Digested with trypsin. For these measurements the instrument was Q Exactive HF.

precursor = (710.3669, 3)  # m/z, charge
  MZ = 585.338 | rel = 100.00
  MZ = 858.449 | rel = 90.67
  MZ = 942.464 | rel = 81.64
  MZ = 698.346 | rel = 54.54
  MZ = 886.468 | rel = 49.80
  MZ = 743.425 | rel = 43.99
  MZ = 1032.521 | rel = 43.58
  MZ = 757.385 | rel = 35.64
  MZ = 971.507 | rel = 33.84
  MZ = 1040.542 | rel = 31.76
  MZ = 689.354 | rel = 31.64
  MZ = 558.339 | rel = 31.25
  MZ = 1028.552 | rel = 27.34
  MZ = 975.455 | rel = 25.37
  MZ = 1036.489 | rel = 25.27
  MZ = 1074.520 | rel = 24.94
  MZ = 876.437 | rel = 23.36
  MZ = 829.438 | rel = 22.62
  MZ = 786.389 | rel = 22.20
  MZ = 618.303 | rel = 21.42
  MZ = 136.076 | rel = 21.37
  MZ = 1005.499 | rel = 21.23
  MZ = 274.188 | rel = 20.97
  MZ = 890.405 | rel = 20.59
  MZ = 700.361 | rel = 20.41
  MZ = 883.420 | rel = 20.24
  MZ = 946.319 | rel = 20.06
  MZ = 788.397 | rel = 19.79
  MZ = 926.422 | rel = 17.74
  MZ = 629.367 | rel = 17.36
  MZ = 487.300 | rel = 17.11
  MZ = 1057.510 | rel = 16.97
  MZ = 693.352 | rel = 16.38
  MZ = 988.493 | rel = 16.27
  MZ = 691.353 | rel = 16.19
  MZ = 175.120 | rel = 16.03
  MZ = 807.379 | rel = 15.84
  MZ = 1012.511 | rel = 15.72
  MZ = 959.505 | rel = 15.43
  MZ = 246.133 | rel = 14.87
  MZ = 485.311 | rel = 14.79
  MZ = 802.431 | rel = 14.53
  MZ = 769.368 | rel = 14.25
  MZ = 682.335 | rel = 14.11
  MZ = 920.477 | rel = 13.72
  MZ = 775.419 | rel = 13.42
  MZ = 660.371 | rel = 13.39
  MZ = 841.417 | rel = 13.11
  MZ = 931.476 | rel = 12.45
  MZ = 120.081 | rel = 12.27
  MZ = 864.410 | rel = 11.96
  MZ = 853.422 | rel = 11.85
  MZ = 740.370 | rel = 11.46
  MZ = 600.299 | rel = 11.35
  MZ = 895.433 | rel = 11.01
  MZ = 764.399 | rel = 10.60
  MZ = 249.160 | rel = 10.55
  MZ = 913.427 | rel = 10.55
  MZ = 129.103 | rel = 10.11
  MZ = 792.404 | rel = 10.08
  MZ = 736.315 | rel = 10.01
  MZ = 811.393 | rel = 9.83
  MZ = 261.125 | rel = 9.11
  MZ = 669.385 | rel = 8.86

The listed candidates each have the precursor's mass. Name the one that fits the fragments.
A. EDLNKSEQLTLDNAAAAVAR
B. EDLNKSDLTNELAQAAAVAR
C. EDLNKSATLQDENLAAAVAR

EDLNKSEQLTLDNAAAAVAR, listed as A. b and y ions with a match: 12 for A, 8 for B and 8 for C.

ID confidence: 99%
Identified fragments: y1 at 175.12 | y5 at 487.30 | y6 at 558.34 | b5 at 600.30 | y7 at 629.37 | y8 at 743.43 | b14²⁺ at 786.39 | y16²⁺ at 829.44 | y9-NH3 at 841.42 | y9 at 858.45 | y17²⁺ at 886.47 | b8-H2O at 926.42 | b18²⁺ at 942.46 | b9 at 1057.51